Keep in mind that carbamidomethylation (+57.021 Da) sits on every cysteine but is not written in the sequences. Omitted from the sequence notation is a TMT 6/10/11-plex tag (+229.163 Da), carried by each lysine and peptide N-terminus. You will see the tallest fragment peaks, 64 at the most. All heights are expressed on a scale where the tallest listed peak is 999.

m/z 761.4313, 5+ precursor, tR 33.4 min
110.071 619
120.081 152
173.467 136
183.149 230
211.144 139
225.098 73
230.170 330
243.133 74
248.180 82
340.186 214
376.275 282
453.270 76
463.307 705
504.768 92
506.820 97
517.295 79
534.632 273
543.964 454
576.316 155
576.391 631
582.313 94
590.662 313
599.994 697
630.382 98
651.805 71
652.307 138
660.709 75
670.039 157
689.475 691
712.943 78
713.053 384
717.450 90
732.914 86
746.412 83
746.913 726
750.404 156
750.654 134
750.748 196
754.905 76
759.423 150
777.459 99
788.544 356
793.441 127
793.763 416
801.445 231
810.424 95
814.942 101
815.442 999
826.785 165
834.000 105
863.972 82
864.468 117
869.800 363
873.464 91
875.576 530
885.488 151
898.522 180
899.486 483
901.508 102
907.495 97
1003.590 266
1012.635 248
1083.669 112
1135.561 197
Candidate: WTLENFDKHPAPIEIEVELAHSVLISK (prob. 0.99)
Mods: only the fixed ones | Molecular formula: C168[13C]12H283N38[15N]3O48 | Calculated monoisotopic mass: 3802.1278 Da | Precursor error: -2.0 ppm | Intensity explained: 83% | Organism: Chaetomium thermophilum | Neutral mass: 3802.120 Da | Order not shown by the fragments: W1-T2, F6-D7, P12-I13
Annotation: 815.442 [b9++] | 746.913 [b8++] | 463.307 [y2] | 599.994 [b11+++] | 689.475 [y4] | 576.391 [y3] | 110.071 [Imm-H] | 875.576 [y6] | 899.486 [b11++] | 543.964 [b9+++] | 793.763 [b16+++] | 713.053 [b14+++] | 869.800 [b18+++] | 788.544 [y5] | 230.170 [cleaved tag] | 376.275 [y1] | 1003.590 [y16++] | 1012.635 [y7] | 183.149 [PI-CO internal] | 340.186 [PIE internal] | 1135.561 [b7] | 750.748 [b15+++] | 898.522 [y14++] | 826.785 [b17+++] | 670.039 [b13+++] | 576.316 [b10+++] | 120.081 [Imm-F] | 759.423 [b4] | 211.144 [PI internal] | 864.468 [b10++ isotope] | 1083.669 [y8] | 834.000 [y13++] | 777.459 [y12++] | 630.382 [b3] | 506.820 [y7++] | 907.495 [b19+++] | 582.313 [PIEIE internal] | 873.464 [b5] | 863.972 [b10++] | 517.295 [b2] | 712.943 [y11++] | 453.270 [PIEI internal] | 243.133 [LE internal] | 225.098 [HS internal]

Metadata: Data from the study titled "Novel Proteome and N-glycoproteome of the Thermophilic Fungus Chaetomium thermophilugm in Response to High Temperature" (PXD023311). The origin of the sample is Thermochaetoides thermophila. The protease here was trypsin. Tandem mass spectra were obtained on Q Exactive Plus by means of HCD fragmentation.